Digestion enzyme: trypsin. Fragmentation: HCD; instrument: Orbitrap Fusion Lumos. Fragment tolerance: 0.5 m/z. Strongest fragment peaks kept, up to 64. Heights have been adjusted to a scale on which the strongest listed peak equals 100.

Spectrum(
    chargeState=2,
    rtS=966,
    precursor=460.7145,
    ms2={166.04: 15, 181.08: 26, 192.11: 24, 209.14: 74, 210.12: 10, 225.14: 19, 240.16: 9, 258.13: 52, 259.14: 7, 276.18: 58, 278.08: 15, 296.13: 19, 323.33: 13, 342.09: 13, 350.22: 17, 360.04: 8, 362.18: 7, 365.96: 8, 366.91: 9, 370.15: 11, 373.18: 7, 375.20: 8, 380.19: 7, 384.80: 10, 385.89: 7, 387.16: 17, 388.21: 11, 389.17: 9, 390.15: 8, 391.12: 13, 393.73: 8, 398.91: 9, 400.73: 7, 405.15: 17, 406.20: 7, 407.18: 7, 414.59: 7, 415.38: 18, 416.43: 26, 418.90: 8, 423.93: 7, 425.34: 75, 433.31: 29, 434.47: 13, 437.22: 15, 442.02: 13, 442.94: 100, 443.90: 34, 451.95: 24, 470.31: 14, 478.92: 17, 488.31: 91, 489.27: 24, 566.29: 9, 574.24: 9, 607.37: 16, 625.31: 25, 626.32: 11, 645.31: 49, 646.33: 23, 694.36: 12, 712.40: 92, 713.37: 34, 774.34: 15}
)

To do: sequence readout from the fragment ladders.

Neutral precursor mass: 919.414 Da, from m/z 460.7145 at charge 2+.

Stepping through the y ions from the C-terminus, beginning from water plus a proton (19.018):
y2 276.18: +257.16 = a gap that fits A + W, or E + K/Q, or R + T (order open)
y3 391.12: +114.94 = D
y4 488.31: +97.19 = P
y5 625.31: +137.00 = H
y6 712.40: +87.09 = S
Taking the last y ion from MH+ leaves 208.02 = a gap that fits A + H (order open)

From a start of one proton (1.007), the b ions read from the N-terminal end:
b2 209.14: +208.13 = a gap that fits A + H (order open)
b3 296.13: +86.99 = S
b4 433.31: +137.18 = H
b6 645.31: +212.00 = a gap that fits D + P, or L/I + V (order open)
b7 774.34: +129.03 = E
How far from the last b ion to MH+ minus water? 128.07 = K/Q

That gives [gap 208.13]SHPDE(K/Q); these steps do not settle the rest.

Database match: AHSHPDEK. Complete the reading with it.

208.13 = AH (calculated 208.096)
The whole peptide comes to 919.415 Da, against 919.414 measured.

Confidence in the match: high, 99%
Peak labels: 181.08 [a2+]; 209.14 [b2+]; 258.13 [y2-H2O+]; 276.18 [y2+]; 278.08 [b3-H2O+]; 296.13 [b3+]; 373.18 [y3-H2O+]; 391.12 [y3+]; 425.34 [y7++]; 433.31 [b4+]; 451.95 [precursor-H2O++]; 488.31 [y4+]; 489.27 [y4+ 13C]; 625.31 [y5+]; 626.32 [y5+ 13C]; 645.31 [b6+]; 646.33 [b6+ 13C]; 694.36 [y6-H2O+]; 712.40 [y6+]; 713.37 [y6+ 13C]; 774.34 [b7+]